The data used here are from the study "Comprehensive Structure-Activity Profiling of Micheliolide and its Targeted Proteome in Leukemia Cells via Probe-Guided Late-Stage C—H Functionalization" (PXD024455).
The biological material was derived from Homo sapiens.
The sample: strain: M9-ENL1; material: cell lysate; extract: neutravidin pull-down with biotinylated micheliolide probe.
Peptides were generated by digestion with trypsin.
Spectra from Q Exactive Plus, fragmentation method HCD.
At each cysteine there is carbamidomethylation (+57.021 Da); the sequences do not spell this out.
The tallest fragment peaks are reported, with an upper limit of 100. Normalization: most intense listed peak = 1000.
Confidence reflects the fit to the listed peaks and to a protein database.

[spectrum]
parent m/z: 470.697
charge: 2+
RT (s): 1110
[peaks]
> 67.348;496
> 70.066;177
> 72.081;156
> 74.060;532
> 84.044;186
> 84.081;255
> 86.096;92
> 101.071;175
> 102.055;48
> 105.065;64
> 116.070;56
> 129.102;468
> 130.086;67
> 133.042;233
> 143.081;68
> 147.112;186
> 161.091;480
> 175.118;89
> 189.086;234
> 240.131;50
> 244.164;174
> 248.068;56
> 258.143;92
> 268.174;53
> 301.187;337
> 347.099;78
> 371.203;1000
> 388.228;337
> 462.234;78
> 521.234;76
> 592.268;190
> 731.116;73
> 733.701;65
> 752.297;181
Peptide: TSCADMQK
Match probability: 0.99
PTMs: only the fixed ones
Elemental formula: C35H61N11O15S2
Calculated monoisotopic mass: 939.3790 Da
Intensity explained: 50%
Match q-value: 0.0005
Organism: Homo sapiens
Precursor neutral mass: 939.379 Da
Labelled peaks: a1 at 74.060 | imm(Q-NH3) at 84.044 | imm(K-NH3) at 84.081 | imm(Q) at 101.071 | y1-H2O at 129.102 | y1-NH3 at 130.086 | imm(C(cam)) at 133.042 | y1 at 147.112 | a2 at 161.091 | b2 at 189.086 | y2-NH3 at 258.143 | internal CAD at 347.099 | y4 at 521.234 | y5 at 592.268 | y6 at 752.297